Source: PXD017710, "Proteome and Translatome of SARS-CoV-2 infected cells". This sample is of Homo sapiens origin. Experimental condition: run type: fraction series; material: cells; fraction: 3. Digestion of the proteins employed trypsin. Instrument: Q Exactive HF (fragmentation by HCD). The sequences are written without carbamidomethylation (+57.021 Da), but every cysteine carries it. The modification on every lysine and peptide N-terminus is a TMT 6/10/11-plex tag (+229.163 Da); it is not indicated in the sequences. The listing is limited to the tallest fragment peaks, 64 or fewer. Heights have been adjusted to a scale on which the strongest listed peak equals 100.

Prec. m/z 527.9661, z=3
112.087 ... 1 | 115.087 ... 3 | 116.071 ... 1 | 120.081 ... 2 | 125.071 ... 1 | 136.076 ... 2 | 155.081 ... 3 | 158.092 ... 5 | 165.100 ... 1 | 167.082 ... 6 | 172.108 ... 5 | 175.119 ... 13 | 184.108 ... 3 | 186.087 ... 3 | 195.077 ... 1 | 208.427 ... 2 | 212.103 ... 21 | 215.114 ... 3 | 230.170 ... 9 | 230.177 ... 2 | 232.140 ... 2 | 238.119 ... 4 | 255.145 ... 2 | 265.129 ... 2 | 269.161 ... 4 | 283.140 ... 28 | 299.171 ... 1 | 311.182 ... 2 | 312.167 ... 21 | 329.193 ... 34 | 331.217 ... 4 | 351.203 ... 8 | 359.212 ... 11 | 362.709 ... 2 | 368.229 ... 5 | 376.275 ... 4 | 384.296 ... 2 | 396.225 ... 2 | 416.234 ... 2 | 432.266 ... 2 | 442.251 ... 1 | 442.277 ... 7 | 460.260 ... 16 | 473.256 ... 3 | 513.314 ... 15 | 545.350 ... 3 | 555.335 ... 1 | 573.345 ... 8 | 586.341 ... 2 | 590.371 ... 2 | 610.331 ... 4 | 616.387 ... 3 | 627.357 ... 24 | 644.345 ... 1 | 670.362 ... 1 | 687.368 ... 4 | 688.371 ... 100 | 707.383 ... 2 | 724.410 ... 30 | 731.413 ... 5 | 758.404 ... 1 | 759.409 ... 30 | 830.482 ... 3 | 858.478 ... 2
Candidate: ETIDAVPNAIPGR 99%
Modified residues: only the fixed ones | Monoisotopic mass: 1580.8725 Da | Error: +2.5 ppm | Taxon: Homo sapiens | Order taken from the database: none
Explained peaks:
ion	m/z
R-NH3 immonium	112.087
int(PG)	155.081
y1-NH3	158.092
y3(2+)	165.100
y1	175.119
int(PN-CO)	184.108
int(NA)	186.087
int(PN)	212.103
y2-NH3	215.114
whole tag	230.170
y2	232.140
int(PNA)	283.140
int(NAI)	299.171
y3-H2O	311.182
y3-NH3	312.167
y3	329.193
a1	331.217
b1	359.212
y7(2+)	362.709
int(PNAI)	396.225
a2	432.266
b2-H2O	442.251
y4	442.277
b2	460.260
y5	513.314
a3	545.350
b3-H2O	555.335
b3	573.345
y6-NH3	610.331
y6	627.357
b4-H2O	670.362
b4	688.371
y7-NH3	707.383
y7	724.410
a5	731.413
b5	759.409
a6	830.482
b6	858.478